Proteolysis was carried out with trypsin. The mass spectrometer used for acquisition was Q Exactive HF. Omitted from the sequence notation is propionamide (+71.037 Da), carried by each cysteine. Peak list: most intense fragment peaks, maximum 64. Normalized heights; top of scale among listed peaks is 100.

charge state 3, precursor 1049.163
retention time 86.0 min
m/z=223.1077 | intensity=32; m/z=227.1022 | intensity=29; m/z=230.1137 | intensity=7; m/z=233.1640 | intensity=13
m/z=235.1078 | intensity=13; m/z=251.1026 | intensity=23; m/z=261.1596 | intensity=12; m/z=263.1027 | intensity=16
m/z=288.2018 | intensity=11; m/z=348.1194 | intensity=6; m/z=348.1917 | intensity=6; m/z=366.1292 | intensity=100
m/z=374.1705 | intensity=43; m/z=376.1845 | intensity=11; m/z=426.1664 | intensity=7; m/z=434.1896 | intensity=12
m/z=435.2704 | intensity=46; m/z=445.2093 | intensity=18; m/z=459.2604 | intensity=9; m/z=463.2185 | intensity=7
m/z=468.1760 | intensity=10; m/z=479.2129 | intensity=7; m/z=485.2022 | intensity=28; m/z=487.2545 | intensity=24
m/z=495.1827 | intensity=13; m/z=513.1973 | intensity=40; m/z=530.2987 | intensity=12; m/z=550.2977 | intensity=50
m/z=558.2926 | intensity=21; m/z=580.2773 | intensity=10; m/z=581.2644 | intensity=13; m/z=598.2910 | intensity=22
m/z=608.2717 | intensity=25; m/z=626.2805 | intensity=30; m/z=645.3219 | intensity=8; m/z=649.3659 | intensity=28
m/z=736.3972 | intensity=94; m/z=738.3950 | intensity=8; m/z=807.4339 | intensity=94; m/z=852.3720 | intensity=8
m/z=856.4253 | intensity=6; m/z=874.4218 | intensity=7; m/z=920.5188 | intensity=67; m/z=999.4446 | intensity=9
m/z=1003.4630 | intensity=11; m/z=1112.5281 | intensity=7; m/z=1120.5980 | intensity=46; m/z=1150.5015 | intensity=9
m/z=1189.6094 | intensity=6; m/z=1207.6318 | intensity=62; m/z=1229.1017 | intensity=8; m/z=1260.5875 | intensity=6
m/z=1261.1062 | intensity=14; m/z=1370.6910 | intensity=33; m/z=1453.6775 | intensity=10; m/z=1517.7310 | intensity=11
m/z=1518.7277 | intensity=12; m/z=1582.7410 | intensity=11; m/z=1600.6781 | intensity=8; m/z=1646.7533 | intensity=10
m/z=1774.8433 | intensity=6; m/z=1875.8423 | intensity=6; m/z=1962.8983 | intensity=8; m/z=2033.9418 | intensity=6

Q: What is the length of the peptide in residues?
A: A total of 27 residues.

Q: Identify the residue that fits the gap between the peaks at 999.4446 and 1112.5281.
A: A residue mass of 113.0841, that of leucine or isoleucine (L/I), matches the observed gap of 113.0835.

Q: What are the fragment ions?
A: 223.1077 a2, 227.1022 int. PE, 230.1137 int. TQ, 233.1640 int. FL-CO, 235.1078 int. DF-CO, 251.1026 b2, 261.1596 int. FL, 263.1027 int. DF, 288.2018 y2, 348.1194 b3-H2O, 366.1292 b3, 374.1705 int. PEF, 376.1845 int. DFL, 426.1664 int. YDF, 435.2704 y3, 485.2022 a4, 487.2545 int. FLPE, 495.1827 b4-H2O, 513.1973 b4, 550.2977 y4, 558.2926 int. PEFLA, 608.2717 b5-H2O, 626.2805 b5, 645.3219 int. PEFLAS, 649.3659 y5, 736.3972 y6, 807.4339 y7, 852.3720 b7, 920.5188 y8, 999.4446 b8, 1112.5281 b9, 1120.5980 y10, 1189.6094 y11-H2O, 1207.6318 y11, 1370.6910 y12, 1517.7310 y13, 1518.7277 y13 iso1, 1774.8433 y15, 1962.8983 y17, 2033.9418 y18

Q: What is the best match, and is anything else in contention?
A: SYDFLPEFLASTQEM(ox)YSAELASVDFLR (0.99)

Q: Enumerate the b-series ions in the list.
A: b2, b3, b4, b5, b7, b8 and b9.

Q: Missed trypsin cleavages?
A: No missed cleavages.

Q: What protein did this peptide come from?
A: Leukocyte elastase inhibitor (SERPINB1, Q1JPB0), residues 96 to 122.

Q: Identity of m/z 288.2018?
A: The peak at m/z 288.2018 is the ion y2, which here means the last 2 residues (LR), charge 1+.